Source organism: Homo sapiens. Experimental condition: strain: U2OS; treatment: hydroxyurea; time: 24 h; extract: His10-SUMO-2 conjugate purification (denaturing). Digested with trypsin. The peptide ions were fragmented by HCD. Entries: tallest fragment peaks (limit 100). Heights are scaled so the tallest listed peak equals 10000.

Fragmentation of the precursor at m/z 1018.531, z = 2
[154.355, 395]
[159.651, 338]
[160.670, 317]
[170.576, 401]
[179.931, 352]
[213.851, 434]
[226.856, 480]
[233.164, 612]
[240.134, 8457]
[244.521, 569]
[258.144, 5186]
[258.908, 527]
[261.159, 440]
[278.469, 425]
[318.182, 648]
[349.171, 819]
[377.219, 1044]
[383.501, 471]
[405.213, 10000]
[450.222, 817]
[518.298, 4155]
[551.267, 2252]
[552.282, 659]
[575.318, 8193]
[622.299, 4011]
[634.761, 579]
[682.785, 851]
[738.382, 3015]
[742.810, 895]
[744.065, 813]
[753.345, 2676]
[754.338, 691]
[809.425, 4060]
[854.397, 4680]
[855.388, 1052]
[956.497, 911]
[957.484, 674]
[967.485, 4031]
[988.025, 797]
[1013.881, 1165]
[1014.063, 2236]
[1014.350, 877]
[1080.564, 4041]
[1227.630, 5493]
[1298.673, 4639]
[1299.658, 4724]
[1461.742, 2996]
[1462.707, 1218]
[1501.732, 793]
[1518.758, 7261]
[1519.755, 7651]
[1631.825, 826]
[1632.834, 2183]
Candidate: (+43.01)-TLFLGYAFLLTMATTSDK
P(correct): 90%
Modifications: carbamylation on the N-terminus; Share of listed intensity explained: 81%; Backbone bonds with an ion: 14 of 17; From protein: TP53-binding protein 1 (TP53BP1, Q12888); Protein positions: 1727-1744; Species: Homo sapiens; Order not fixed by the main ion series: T1-L2, S16-K18
Ion assignments:
233.164	int(LF-CO)
240.134	b_2-H2O
258.144	b_2
261.159	int(LF)
318.182	int(FLG)
349.171	y_3
377.219	a_3
405.213	b_3
450.222	y_4
518.298	b_4
551.267	y_5
575.318	b_5
622.299	y_6
738.382	b_6
753.345	y_7
809.425	b_7
854.397	y_8
956.497	b_8
967.485	y_9
1080.564	y_10
1227.630	y_11
1298.673	y_12
1461.742	y_13
1501.732	y_14-NH3
1518.758	y_14
1519.755	y_14 isotope
1631.825	y_15